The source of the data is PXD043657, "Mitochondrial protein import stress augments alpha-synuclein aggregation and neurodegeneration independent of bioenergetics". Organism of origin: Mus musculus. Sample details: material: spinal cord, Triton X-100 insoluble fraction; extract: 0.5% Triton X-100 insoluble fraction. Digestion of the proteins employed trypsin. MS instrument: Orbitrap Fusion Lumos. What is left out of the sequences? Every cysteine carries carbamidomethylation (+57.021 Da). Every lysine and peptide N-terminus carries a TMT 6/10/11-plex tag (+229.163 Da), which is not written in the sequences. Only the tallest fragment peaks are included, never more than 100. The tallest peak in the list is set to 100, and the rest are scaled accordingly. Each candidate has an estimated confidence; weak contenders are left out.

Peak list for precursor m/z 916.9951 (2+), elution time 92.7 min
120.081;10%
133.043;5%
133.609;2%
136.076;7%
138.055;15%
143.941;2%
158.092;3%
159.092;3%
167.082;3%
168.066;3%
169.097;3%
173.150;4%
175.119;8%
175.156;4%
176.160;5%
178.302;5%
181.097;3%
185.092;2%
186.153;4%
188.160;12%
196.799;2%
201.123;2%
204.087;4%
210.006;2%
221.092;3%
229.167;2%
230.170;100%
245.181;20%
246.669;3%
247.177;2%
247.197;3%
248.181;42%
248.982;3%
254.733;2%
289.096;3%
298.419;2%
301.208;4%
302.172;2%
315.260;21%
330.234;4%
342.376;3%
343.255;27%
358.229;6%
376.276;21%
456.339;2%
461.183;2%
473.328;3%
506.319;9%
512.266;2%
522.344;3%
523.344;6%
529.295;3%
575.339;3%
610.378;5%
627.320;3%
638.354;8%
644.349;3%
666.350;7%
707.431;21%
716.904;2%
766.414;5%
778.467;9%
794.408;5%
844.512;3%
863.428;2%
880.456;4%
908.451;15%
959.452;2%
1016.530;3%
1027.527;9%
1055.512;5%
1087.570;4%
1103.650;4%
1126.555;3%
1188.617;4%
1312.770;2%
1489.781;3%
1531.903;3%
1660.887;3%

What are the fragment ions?
- y1 +K, 376.276
- y2 +F, 523.344
- y3 +S, 610.378
- y4 +P, 707.431
- y5 +A, 778.467
- b1 +L, 343.255
- b2 +Y, 506.319
- b3 +C, 666.350
- b4 +Q, 794.408
- b5 +N, 908.451
- b6 +F, 1055.512
- b7 +A, 1126.555
- a1, 315.260
- a3, 638.354
- a4, 766.414
- a5, 880.456
- a6, 1027.527
- Imm-F, 120.081
- Imm-C(cam), 133.043
- Imm-Y, 136.076
- intact tag, 230.170

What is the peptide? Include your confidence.
- LYCQNFAPSFK	99%

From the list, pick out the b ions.
b1, b2, b3, b4, b5, b6 and b7.

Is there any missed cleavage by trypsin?
No, none.

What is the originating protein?
Nucleus accumbens-associated protein 2 (Nacc2, Q9DCM7), residues 417 to 427.